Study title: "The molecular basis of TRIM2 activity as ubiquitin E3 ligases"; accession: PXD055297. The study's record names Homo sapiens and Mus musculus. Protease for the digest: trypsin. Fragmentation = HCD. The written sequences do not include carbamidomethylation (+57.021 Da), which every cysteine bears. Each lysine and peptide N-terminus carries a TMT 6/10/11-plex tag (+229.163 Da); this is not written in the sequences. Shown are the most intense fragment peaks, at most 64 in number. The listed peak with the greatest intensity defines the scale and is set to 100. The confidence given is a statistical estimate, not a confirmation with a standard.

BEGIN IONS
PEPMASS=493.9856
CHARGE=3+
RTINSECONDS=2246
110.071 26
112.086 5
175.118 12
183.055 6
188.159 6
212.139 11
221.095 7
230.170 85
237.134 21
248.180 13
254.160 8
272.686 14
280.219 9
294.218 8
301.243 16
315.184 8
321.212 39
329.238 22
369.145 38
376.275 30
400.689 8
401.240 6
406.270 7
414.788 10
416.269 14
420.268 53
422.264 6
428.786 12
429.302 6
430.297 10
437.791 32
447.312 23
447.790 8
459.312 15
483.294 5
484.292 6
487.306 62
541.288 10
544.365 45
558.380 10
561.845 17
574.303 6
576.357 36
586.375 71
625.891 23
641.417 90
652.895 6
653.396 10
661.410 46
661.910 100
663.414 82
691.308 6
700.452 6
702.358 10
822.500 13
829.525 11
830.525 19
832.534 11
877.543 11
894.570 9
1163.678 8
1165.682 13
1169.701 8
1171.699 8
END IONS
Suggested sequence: VSAVPRPPAK
Estimated confidence: 99%
Other contenders: none close
PTMs: only the fixed ones; Chemical formula: C62[13C]8H120N16[15N]2O16; Theoretical neutral mass: 1478.9339 Da; Precursor error: +0.7 ppm; Intensity explained: 51%; Cleavages seen: 8 of 9; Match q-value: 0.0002; From protein: Translocating chain-associated membrane protein 2 (Tram2, Q924Z5); Precursor neutral mass: 1478.935 Da; Stretches of unproven order: P5-R6
Matched peaks:
y1	376.275
y2	447.312
y3	544.365
y3++	272.686
y4	641.417
y4++	321.212
y6	894.570
y6++	447.790
y9++	576.357
b1	329.238
b2	416.269
b3	487.306
b4	586.375
b6++	420.268
y2-H2O	429.302
y6-NH3	877.543
b6-NH3	822.500
a1	301.243
a3	459.312
a4	558.380
PR internal	254.160
R-NH3 immonium	112.086
intact tag	230.170